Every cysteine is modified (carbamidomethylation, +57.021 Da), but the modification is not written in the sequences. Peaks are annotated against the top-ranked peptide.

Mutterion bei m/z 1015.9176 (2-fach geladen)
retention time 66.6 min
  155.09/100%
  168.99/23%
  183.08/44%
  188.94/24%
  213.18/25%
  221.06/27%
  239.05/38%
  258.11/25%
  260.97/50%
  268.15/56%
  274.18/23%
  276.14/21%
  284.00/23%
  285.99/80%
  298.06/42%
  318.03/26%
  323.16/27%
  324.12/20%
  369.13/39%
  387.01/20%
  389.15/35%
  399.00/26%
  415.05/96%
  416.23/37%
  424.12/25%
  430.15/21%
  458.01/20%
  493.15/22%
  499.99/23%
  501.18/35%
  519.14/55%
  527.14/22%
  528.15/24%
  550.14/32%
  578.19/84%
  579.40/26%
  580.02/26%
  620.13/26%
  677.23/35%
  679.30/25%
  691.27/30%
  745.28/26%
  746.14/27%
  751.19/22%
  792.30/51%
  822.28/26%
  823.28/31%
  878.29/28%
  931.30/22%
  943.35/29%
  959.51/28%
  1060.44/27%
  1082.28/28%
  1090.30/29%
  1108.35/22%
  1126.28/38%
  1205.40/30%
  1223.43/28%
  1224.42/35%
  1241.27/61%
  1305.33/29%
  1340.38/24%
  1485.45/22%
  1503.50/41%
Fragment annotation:
  183.08 a2
  268.15 b3
  399.00 b4
  501.18 y4-H2O
  519.14 y4
  528.15 b5
  679.30 y5
  691.27 b6
  959.51 y16^2
  1108.35 y9-H2O
  1126.28 y9
  1223.43 y10-H2O
  1224.42 b11
  1241.27 y10
  1340.38 y11
  1485.45 y12-H2O
  1503.50 y12
Peptide call: LPGMEYVDGDFQCHTFD, 99%
Mass error: +1.0 ppm | Explained intensity: 27% | Bonds covered: 10 of 16 | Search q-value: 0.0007 | Specificity: one end was not made by the enzyme

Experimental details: Protein cleavage by trypsin. Precursor fragmentation: HCD. Fragment m/z values are accurate only to about 0.5.